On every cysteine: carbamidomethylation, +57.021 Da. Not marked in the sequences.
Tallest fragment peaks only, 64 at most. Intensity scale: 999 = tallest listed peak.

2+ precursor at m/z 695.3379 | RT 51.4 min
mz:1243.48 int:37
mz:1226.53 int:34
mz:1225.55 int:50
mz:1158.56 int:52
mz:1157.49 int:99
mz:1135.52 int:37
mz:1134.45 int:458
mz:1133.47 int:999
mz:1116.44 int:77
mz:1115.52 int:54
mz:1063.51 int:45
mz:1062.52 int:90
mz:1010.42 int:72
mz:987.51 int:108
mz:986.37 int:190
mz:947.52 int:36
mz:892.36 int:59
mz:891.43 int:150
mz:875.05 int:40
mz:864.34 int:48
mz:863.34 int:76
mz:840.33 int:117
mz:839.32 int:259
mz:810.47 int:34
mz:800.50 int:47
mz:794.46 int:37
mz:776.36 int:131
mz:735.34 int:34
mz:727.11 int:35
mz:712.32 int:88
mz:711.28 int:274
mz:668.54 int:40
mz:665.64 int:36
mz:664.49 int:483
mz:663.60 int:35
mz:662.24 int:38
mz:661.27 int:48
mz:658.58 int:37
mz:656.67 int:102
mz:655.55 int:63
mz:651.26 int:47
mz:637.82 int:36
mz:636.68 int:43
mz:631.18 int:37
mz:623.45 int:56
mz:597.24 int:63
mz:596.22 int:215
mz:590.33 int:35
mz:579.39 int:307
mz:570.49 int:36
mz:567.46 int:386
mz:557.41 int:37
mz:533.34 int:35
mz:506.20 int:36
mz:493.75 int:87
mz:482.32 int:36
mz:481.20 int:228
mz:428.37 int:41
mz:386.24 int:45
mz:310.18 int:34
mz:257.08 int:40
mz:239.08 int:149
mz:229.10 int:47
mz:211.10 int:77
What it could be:
1. (+42.01)-TIFFKDDGNYK | more likely than not, 80%
2. something unlisted | less likely, 20%
Ion assignments: y2+ (310.18); y4+ (481.20); y5+ (596.22); y6+ (711.28); y7+ (839.32); y8+ (986.37); y8++ (493.75); y9+ (1133.47); y9++ (567.46); b2+ (257.08); b6+ (794.46); b10+ (1243.48); y9-H2O+ (1115.52); y9-NH3+ (1116.44); b2-H2O+ (239.08); b3-H2O+ (386.24); b4-H2O+ (533.34); b5-H2O+ (661.27); b6-H2O+ (776.36); b7-H2O+ (891.43); b9-H2O+ (1062.52); b10-H2O+ (1225.55); a2+ (229.10); y4+ isotope (482.32); y5+ isotope (597.24); y6+ isotope (712.32); y7+ isotope (840.33); y8+ isotope (987.51); y9+ isotope (1134.45)

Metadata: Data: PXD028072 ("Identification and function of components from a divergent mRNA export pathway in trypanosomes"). Sampled organism(s): Trypanosoma cruzi Dm28c. Sample details: strain: Dm28c; treatment: pull-down bait TcSub2. The proteins underwent trypsin digestion. Instrument | LTQ Orbitrap XL ETD. Fragment m/z values are accurate only to about 0.5.